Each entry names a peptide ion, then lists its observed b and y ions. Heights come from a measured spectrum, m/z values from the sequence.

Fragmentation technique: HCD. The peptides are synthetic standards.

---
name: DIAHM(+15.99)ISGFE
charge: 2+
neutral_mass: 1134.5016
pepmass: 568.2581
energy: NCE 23
mz_array: [148.06,229.12,295.13,300.16,352.15,392.69,421.20,437.21,439.18,494.73,552.27,584.25,697.33,784.37,836.36,841.39,907.40,988.46]
intensity_array: [100.0,8.0,40.0,1.0,16.0,3.0,9.0,4.0,24.0,22.0,1.0,9.0,37.0,31.0,2.0,50.0,10.0,58.0]
ion: ["y1","b2","y2","b3","y3","b7++","b8++","b4","y4","b9++","y5","b5","b6","b7","y7","b8","y8","b9"]

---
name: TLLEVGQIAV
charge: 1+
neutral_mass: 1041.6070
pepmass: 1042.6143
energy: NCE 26
mz_array: [215.14,302.21,328.22,430.27,457.27,487.29,556.33,586.36,613.36,715.40,741.41,828.48,854.50,925.54]
intensity_array: [8.0,3.0,8.0,8.0,42.0,5.0,38.0,13.0,11.0,5.0,72.0,6.0,100.0,24.0]
ion: ["b2","y3","b3","y4","b4","y5","b5","y6","b6","y7","b7","y8","b8","b9"]

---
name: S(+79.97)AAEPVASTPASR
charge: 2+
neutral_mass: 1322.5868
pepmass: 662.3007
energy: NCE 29
mz_array: [175.12,239.04,310.08,430.24,439.12,443.24,507.76,531.29,618.32,635.24,689.36,788.43,885.48,894.36,1014.52,1085.56]
intensity_array: [1.0,3.0,19.0,10.0,6.0,32.0,5.0,6.0,15.0,1.0,22.0,5.0,100.0,3.0,16.0,1.0]
ion: ["y1","b2","b3","y4","b4","y9++","y10++","y5","y6","b6","y7","y8","y9","b9","y10","y11"]

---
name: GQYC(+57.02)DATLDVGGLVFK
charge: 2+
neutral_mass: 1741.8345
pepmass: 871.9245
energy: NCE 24
mz_array: [147.11,186.09,294.18,349.15,393.25,506.33,509.18,563.36,620.38,624.21,695.25,697.85,719.45,779.38,796.29,834.47,843.41,909.38,947.56,1024.40,1048.60,1119.64,1123.47,1234.67,1350.60,1394.70,1449.67,1557.76,1596.74]
intensity_array: [18.0,89.0,37.0,39.0,25.0,6.0,19.0,19.0,79.0,14.0,23.0,20.0,35.0,61.0,14.0,85.0,9.0,8.0,78.0,6.0,100.0,52.0,11.0,78.0,3.0,66.0,13.0,41.0,5.0]
ion: ["y1","b2","y2","b3","y3","y4","b4","y5","y6","b5","b6","y13++","y7","y14++","b7","y8","y15++","b8","y9","b9","y10","y11","b10","y12","b13","y13","b14","y14","b15"]

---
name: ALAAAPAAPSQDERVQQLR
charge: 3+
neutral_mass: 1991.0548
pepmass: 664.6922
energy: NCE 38
mz_array: [175.12,185.13,256.17,288.20,327.20,398.24,400.25,416.26,464.77,522.28,544.32,629.83,643.39,678.35,713.87,749.39,788.91,797.92,799.49,833.44,868.96,904.47,928.53,1355.70]
intensity_array: [18.0,34.0,42.0,3.0,18.0,3.0,3.0,2.0,20.0,2.0,4.0,2.0,5.0,29.0,14.0,18.0,4.0,100.0,3.0,16.0,11.0,14.0,7.0,2.0]
ion: ["y1","b2","b3","y2","b4","b5","y6++","y3","y7++","y8++","y4","y10++","y5","y11++","y12++","y13++","b16++","y14++","y6","y15++","y16++","y17++","y7","y11"]

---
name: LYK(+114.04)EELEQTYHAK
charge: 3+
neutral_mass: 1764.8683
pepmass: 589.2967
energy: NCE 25
mz_array: [147.11,218.15,277.15,310.16,355.21,374.19,389.19,438.71,445.73,495.26,510.26,518.27,519.29,574.29,619.32,624.30,624.81,648.34,745.37,747.38,774.87,777.38,810.39,826.90,876.42,890.46,989.51,1019.50,1118.55,1147.56,1247.59]
intensity_array: [8.0,10.0,13.0,4.0,10.0,7.0,3.0,10.0,4.0,8.0,8.0,17.0,14.0,7.0,37.0,12.0,10.0,5.0,100.0,39.0,6.0,23.0,3.0,52.0,26.0,18.0,5.0,11.0,4.0,2.0,4.0]
ion: ["y1","y2","b2","y5++","y3","y6++","b5++","y7++","b6++","y8++","b7++","y4","b3","b8++","y5","y10++","b9++","b4","y11++","y6","b11++","b5","b12++","y12++","y7","b6","y8","b7","y9","b8","y10"]

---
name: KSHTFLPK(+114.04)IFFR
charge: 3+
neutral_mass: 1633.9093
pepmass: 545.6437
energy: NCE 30
mz_array: [175.12,216.13,301.16,322.19,353.19,357.70,406.23,454.24,461.27,469.26,517.81,527.30,582.34,583.84,591.35,601.31,714.39,753.91,811.45,824.48,921.53,1034.61,1053.58]
intensity_array: [6.0,1.0,5.0,8.0,3.0,12.0,2.0,3.0,100.0,29.0,7.0,7.0,41.0,2.0,1.0,11.0,27.0,2.0,2.0,12.0,40.0,2.0,2.0]
ion: ["y1","b2","b5++","y2","b3","b6++","b7++","b4","y6++","y3","y7++","b8++","y4","b9++","y8++","b5","b6","y11++","b7","y5","y6","y7","b8"]

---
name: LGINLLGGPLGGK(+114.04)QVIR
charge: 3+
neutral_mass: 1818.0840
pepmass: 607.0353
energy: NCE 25
mz_array: [171.11,175.12,284.20,288.20,379.24,387.27,398.24,407.75,436.26,511.32,515.33,541.33,569.84,598.35,624.41,654.89,711.43,738.45,757.47,768.45,814.49,825.00,835.50,853.51,871.51,948.59,984.59,1081.65,1138.67,1195.69,1308.77]
intensity_array: [7.0,7.0,8.0,5.0,3.0,3.0,21.0,4.0,9.0,19.0,8.0,18.0,23.0,92.0,8.0,100.0,38.0,6.0,3.0,71.0,10.0,13.0,2.0,39.0,25.0,3.0,3.0,4.0,3.0,11.0,2.0]
ion: ["b2","y1","b3","y2","y5++","y3","b4","y6++","y7++","b5","y4","y9++","y10++","y11++","b6","y12++","y13++","b8","y5","y14++","y6","y15++","b9","y16++","y7","b10","y8","y9","y10","y11","y12"]

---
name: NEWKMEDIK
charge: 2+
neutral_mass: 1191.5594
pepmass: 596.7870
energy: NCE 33
mz_array: [147.11,244.09,260.20,375.22,382.20,430.17,475.24,504.27,539.77,558.27,635.31,689.31,763.40,818.35,933.38,949.48,1046.46,1078.52]
intensity_array: [52.0,40.0,100.0,8.0,2.0,22.0,16.0,5.0,5.0,3.0,40.0,9.0,32.0,5.0,42.0,45.0,3.0,3.0]
ion: ["y1","b2","y2","y3","y6++","b3","y7++","y4","y8++","b4","y5","b5","y6","b6","b7","y7","b8","y8"]

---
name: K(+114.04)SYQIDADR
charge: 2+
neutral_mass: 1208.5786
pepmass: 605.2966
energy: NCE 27
mz_array: [175.12,290.15,330.18,361.18,440.71,476.21,493.24,589.29,621.30,717.35,734.38,849.41,880.42,920.45,967.45,1035.47]
intensity_array: [18.0,7.0,29.0,29.0,1.0,51.0,21.0,49.0,16.0,49.0,16.0,10.0,100.0,3.0,59.0,6.0]
ion: ["y1","y2","b2","y3","y7++","y4","b3","y5","b4","y6","b5","b6","y7","b7","y8","b8"]

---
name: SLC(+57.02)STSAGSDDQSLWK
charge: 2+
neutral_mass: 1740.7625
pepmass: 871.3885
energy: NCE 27
mz_array: [147.11,201.12,333.19,361.15,446.28,448.19,533.31,549.23,661.37,707.30,771.33,776.39,891.42,978.45,1035.47,1106.51,1193.54,1294.59,1381.62,1541.65]
intensity_array: [11.0,18.0,24.0,29.0,6.0,4.0,11.0,4.0,11.0,4.0,23.0,6.0,11.0,25.0,100.0,56.0,71.0,34.0,47.0,10.0]
ion: ["y1","b2","y2","b3","y3","b4","y4","b5","y5","b7","y14++","y6","y7","y8","y9","y10","y11","y12","y13","y14"]

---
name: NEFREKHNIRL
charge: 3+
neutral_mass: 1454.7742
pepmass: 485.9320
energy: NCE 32
mz_array: [132.10,244.09,288.20,326.70,390.75,401.29,471.23,515.33,533.32,547.26,606.85,652.39,662.85,671.37,804.40]
intensity_array: [8.0,15.0,7.0,88.0,9.0,22.0,5.0,100.0,12.0,5.0,95.0,48.0,11.0,55.0,46.0]
ion: ["y1","b2","y2","y5++","y6++","y3","b7++","y4","y8++","b4","y9++","y5","b10++","y10++","b6"]

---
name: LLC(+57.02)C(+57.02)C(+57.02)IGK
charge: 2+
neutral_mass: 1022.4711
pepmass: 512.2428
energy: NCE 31
mz_array: [147.11,204.13,227.18,317.22,387.21,399.16,455.70,477.25,637.28,707.27,797.31,910.39]
intensity_array: [4.0,15.0,14.0,4.0,3.0,15.0,8.0,11.0,25.0,2.0,100.0,25.0]
ion: ["y1","y2","b2","y3","b3","y6++","y7++","y4","y5","b5","y6","y7"]

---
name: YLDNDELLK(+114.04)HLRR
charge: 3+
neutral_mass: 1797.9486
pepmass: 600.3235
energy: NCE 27
mz_array: [175.12,277.15,392.18,525.34,589.86,647.37,704.39,761.91,818.45]
intensity_array: [1.0,6.0,2.0,2.0,4.0,4.0,13.0,100.0,27.0]
ion: ["y1","b2","b3","y7++","y8++","y9++","y10++","y11++","y12++"]